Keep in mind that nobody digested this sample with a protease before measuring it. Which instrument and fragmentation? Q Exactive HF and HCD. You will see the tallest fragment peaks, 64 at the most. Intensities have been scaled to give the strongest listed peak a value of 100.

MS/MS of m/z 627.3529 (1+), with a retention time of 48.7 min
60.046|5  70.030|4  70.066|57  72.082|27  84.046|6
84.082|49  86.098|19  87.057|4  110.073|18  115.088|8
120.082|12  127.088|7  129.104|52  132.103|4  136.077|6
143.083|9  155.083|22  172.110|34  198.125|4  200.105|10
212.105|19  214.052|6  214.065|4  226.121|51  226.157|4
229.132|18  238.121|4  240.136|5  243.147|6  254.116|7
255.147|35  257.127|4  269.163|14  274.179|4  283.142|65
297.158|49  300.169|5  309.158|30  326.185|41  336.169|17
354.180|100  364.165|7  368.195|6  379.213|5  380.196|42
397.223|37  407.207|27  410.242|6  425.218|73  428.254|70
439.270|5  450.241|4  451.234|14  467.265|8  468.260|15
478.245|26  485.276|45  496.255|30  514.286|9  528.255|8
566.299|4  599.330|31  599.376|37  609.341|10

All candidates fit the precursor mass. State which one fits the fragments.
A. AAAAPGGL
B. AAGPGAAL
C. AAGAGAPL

(B)

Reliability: 0.95
Annotated peaks: 132.103 [y_1] | 274.179 [y_3] | 428.254 [y_5] | 485.276 [y_6] | 143.083 [b_2] | 200.105 [b_3] | 297.158 [b_4] | 354.180 [b_5] | 425.218 [b_6] | 496.255 [b_7] | 336.169 [b_5-18] | 407.207 [b_6-18] | 478.245 [b_7-18] | 115.088 [a_2] | 172.110 [a_3] | 269.163 [a_4] | 326.185 [a_5] | 397.223 [a_6] | 468.260 [a_7] | 609.341 [parent-18] | 127.088 [int(GP-28)] | 155.083 [int(GP)] | 212.105 [int(GPG)] | 226.121 [int(AGP)] | 283.142 [int(AGPG)] | 70.066 [imm(P)] | 86.098 [imm(L/I)]